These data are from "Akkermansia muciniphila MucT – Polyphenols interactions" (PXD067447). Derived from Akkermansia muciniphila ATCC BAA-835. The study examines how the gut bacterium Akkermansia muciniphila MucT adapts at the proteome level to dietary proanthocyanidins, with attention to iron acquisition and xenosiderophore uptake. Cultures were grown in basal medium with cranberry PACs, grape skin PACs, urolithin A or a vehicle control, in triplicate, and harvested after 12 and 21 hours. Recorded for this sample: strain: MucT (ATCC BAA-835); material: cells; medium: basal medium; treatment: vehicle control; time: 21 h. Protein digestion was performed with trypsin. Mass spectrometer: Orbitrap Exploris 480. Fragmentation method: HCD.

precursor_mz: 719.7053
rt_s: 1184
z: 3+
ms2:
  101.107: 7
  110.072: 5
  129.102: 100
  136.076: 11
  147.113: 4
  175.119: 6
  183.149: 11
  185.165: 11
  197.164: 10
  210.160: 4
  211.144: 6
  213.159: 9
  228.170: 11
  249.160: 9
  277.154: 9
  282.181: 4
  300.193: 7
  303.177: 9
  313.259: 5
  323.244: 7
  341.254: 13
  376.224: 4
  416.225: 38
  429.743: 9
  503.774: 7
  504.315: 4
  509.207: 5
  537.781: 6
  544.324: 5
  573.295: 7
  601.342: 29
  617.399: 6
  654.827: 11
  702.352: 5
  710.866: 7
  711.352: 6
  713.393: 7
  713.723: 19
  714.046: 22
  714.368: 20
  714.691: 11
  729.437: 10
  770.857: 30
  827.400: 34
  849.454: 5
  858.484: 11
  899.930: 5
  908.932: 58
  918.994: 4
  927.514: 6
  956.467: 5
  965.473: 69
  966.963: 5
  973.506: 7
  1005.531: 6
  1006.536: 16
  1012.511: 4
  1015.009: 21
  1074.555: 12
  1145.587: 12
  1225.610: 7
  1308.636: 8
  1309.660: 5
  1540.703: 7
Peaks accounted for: y1 = 175.119, y4 = 416.225, y5 = 544.324, y6 = 601.342, y7 = 729.437, y8 = 858.484, y8^2 = 429.743, y9 = 973.506, y10 = 1074.555, y10^2 = 537.781, y11 = 1145.587, y11^2 = 573.295, y12^2 = 654.827, y14 = 1540.703, y14^2 = 770.857, y15^2 = 827.400, y16^2 = 908.932, y17^2 = 965.473, y18^2 = 1015.009, b2 = 228.170, b3 = 341.254, b4 = 504.315, b5 = 617.399, b7 = 849.454, b8 = 1012.511, y16-18^2 = 899.930, b2-18 = 210.160, b2-17 = 211.144, b3-18 = 323.244, a1 = 101.107, a3 = 313.259, int. VI-28 = 185.165, int. VI = 213.159, int. IY-28 = 249.160, int. IY = 277.154, int. VIY = 376.224, int. YLCE = 509.207, Y immonium = 136.076
Best hit: KVIYLCEYATDEKGKPSGR
Reliability: near certain, 99%
Competing matches: none
PTMs: none | Formula: C95H153N25O30S | Calculated monoisotopic mass: 2156.0936 Da | Share of listed intensity explained: 62% | Backbone bonds with an ion: 15 of 18 | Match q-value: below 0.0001 | Measured neutral mass: 2156.094 Da | Order taken from the database: C6-E7, P16-G18